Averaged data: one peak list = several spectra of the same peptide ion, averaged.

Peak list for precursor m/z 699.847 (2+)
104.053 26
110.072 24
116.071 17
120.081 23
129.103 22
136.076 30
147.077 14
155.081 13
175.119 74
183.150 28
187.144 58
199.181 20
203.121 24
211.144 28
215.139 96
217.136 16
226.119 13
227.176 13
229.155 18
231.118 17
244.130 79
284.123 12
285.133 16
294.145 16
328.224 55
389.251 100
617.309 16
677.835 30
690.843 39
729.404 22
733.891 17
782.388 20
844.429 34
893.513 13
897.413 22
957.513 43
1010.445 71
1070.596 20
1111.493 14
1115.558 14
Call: LTMRDFMDTLR
ID confidence: 99%
PTMs: none
Calculated monoisotopic mass: 1397.6795 Da
Residues whose order the peaks leave open: L1-T2, M3-R4, F6-D8
Matched peaks: [(104.05, "imm. M"), (120.08, "imm. F"), (175.12, "y1"), (187.14, "a2"), (215.14, "b2"), (389.25, "y3"), (617.31, "b5"), (690.84, "parent-H2O++"), (782.39, "y6"), (897.41, "y7"), (1010.45, "b8"), (1111.49, "b9")]

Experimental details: The biological material was derived from Escherichia coli. Dissociation method: HCD.